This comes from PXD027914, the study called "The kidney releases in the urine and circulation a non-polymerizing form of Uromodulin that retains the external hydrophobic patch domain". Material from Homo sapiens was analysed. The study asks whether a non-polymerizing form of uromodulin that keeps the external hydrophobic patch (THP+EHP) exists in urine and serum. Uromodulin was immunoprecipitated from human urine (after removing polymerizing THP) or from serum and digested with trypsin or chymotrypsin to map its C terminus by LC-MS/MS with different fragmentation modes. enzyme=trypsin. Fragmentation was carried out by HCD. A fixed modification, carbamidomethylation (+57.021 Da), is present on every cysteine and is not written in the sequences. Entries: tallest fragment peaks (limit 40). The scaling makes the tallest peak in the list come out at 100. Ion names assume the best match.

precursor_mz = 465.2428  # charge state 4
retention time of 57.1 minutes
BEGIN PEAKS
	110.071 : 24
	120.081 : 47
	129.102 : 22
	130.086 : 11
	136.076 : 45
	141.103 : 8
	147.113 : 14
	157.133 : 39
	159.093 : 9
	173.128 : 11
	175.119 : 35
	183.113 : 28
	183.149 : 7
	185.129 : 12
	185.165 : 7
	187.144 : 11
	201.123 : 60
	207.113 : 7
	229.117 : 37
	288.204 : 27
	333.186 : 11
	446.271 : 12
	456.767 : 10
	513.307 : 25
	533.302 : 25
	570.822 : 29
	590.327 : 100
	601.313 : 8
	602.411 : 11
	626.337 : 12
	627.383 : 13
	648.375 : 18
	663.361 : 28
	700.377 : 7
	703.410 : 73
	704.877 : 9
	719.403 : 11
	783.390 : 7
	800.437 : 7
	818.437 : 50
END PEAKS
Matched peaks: 157.133 a2 | 175.119 y1 | 185.129 b2 | 288.204 y2 | 456.767 y7++ | 513.307 y8++ | 570.822 y9++ | 626.337 y10-NH3++ | 627.383 y5 | 663.361 y11++
Match: ALNSM(+15.99)GQDLERPLELR
Estimated confidence: very strong, 99%
PTMs: oxidation on M5; Calculated monoisotopic mass: 1856.9414 Da; Share of listed intensity explained: 25%; Bond coverage: 8 of 15; Protein: Desmoglein-1 (DSG1, Q02413); Observed mass: 1856.942 Da; Stretches of unproven order: A1-L2, N3-M5, G6-Q7, E10-R11, P12-E14